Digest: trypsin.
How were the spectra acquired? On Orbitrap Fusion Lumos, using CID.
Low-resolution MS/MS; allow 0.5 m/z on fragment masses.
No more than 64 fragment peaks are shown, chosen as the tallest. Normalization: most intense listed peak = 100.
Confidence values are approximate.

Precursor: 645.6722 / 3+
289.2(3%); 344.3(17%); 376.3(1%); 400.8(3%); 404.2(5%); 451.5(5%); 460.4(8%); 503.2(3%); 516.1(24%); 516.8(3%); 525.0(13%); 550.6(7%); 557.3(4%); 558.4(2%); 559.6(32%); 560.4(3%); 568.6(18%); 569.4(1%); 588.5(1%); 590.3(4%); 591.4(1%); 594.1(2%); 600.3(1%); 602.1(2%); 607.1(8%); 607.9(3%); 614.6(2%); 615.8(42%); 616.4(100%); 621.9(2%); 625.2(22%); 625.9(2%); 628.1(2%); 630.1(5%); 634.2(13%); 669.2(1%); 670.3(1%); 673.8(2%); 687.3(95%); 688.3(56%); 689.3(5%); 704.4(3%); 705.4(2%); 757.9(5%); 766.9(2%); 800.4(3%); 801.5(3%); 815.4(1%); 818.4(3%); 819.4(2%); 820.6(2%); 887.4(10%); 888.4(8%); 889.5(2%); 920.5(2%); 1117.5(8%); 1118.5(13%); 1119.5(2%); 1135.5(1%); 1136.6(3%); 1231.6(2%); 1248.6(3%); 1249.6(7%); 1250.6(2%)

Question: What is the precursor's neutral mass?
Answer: 1933.995 Da, the result of (m/z minus 1.00728) times 3.

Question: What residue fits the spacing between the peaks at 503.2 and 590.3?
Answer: The residue matching the gap of 87.1 is serine (S), residue mass 87.0.

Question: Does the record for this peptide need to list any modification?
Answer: Yes. Present: a TMT 6/10/11-plex tag on the N-terminus.

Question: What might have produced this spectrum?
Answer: {"(tmt)-DLVFNTESLPSVDNR": "almost certain, 99%"}

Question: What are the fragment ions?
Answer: 289.2 -> y2 | 344.3 -> y6^2 | 400.8 -> y7^2 | 404.2 -> y3 | 503.2 -> y4 | 516.1 -> b7-H2O^2 | 525.0 -> b7^2 | 557.3 -> b3 | 558.4 -> b3 13C | 559.6 -> y10^2 | 568.6 -> b8^2 | 590.3 -> y5 | 591.4 -> y5 13C | 616.4 -> y11^2 | 625.2 -> b9^2 | 687.3 -> y6 | 688.3 -> y6 13C | 704.4 -> b4 | 800.4 -> y7 | 818.4 -> b5 | 819.4 -> b5 13C | 887.4 -> y8 | 1117.5 -> y10 | 1118.5 -> b8-NH3 | 1119.5 -> b8-NH3 13C | 1248.6 -> b9